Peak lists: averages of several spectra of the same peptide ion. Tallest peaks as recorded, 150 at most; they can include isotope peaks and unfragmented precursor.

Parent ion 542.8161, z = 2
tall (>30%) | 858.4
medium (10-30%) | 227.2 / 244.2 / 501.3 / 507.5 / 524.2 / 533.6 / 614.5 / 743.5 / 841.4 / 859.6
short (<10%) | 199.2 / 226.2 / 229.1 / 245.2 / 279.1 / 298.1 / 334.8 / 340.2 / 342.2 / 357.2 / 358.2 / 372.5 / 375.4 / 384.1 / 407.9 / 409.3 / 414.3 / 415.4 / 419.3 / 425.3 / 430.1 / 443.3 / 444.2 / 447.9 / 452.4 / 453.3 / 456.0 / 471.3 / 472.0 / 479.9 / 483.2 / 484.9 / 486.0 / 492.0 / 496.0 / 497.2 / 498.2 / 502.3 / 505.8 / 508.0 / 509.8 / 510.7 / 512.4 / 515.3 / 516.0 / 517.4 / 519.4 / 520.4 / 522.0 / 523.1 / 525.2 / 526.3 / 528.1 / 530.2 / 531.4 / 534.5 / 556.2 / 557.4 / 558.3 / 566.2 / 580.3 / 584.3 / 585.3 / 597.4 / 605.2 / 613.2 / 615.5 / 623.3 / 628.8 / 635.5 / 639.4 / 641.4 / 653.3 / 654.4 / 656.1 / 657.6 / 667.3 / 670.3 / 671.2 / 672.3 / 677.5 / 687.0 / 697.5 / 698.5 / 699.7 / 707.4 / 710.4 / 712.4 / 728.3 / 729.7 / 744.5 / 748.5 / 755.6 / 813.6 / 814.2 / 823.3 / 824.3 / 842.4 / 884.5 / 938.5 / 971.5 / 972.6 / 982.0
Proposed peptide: ILDEISGLPK, 0.99
Modifications: none | Cleavages seen: 8 of 9 | From protein: Multifunctional protein ura1 (ura1, Q09794) | Protein positions: 124-133 | Organism: Schizosaccharomyces pombe | Residues the ladder does not order: P9-K10
Assigned peaks: 244.2 y2, 357.2 y3, 414.3 y4, 501.3 y5, 614.5 y6, 743.5 y7, 858.4 y8, 971.5 y9, 227.2 b2, 342.2 b3, 471.3 b4, 584.3 b5, 841.4 b8, 226.2 y2-H2O, 597.4 y6-NH3, 653.3 b6-H2O, 710.4 b7-H2O, 199.2 a2, 443.3 a4, 533.6 prec-H2O^2+, 415.4 y4 iso1, 502.3 y5 iso1, 585.3 b5 iso1, 615.5 y6 iso1, 654.4 b6-H2O iso1, 744.5 y7 iso1, 842.4 b8 iso1, 859.6 y8 iso1, 972.6 y9 iso1

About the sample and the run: The specimen is from Schizosaccharomyces pombe. Fragmented using CID. Expect fragment mass errors of up to 0.5 m/z.